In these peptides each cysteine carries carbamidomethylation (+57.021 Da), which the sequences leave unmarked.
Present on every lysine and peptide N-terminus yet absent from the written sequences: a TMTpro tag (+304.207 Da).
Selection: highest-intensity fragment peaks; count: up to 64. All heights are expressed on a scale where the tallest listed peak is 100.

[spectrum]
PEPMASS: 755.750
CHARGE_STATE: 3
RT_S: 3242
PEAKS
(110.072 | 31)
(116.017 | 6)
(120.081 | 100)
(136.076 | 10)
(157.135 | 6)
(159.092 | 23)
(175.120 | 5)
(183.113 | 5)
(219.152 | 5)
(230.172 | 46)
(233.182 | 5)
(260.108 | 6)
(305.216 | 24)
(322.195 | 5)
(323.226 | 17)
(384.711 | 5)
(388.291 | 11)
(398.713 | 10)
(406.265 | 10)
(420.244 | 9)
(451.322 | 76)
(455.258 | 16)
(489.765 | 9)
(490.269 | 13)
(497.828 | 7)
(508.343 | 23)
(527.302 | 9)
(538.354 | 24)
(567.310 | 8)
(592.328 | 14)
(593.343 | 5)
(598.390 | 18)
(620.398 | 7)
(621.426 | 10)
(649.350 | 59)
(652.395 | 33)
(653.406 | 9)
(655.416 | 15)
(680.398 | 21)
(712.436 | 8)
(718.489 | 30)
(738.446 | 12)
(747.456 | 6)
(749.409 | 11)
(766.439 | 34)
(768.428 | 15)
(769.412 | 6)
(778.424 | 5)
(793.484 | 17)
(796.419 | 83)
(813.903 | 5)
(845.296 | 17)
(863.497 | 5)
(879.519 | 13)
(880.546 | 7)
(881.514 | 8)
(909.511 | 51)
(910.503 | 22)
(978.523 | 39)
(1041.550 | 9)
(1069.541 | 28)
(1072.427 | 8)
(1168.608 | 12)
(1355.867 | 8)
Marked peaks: imm(F) 120.081; b5 796.419; y1 451.322; b4 649.350; b6 909.511; y4 766.439; y3 652.395; b7 1069.541; whole tag 305.216; y2 538.354; a5 768.428; b3 592.328; y5 879.519; b8 1168.608; y4-NH3 749.409; b1 406.265; a6 881.514; CV internal 260.108
Candidates: {"TGEGFLCVFAINNSK": "very high"}
Monoisotopic mass: 2264.2120 Da | Intensity explained: 51% | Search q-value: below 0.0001 | Source protein: GTPase NRas (Nras, P08556) | Organism: Mus musculus

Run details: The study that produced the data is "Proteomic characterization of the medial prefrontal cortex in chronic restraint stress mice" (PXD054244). Species of origin: Mus musculus. Chronic restraint stress was used to model depression in mice, and proteins of the medial prefrontal cortex were compared between stressed and control mice by TMT-labelled quantitative proteomics. Differential proteins were analysed for functional enrichment, pointing to synaptic function, autophagy and Wnt2b/beta-catenin signalling. Medial prefrontal cortex lysed in SDS buffer with protease inhibitors, reduced with DTT, alkylated with iodoacetamide, acetone precipitated, digested, TMT labelled; LC-MS/MS on Orbitrap Fusion Lumos. The sample: material: medial prefrontal cortex. Digestion protease: trypsin. Acquired on Orbitrap Fusion Lumos.